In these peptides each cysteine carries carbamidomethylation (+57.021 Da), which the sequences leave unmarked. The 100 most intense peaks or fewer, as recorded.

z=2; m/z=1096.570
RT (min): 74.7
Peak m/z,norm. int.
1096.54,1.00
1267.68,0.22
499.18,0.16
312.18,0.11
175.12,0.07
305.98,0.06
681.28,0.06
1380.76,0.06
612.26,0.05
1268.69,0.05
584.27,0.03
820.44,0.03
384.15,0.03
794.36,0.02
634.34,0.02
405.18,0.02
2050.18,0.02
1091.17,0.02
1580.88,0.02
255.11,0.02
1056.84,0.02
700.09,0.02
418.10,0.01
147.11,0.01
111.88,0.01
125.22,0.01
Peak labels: 175.12 y1 +R, 312.18 y2 +H, 1267.68 y11, 634.34 y11++, 1380.76 y12 +I, 1580.88 y14 +SI, 255.11 b2 +[Delta:H(2)C(2)]-NN, 384.15 b3 +E, 499.18 b4 +D, 612.26 b5 +I, 681.28 b6-H2O, 794.36 b7-H2O, 584.27 a5
Leading candidate: [Delta:H(2)C(2)]-NNEDISIIPPLFTVSVDHR (prob. 40%)

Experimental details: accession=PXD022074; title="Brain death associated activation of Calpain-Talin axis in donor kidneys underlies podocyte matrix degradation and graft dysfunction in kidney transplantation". Source organism: Homo sapiens. Sample details: run type: fraction series; material: kidney cortex biopsy, pooled; fraction: gel slice 22. Proteolysis: trypsin. The mass spectrometer was Q Exactive HF.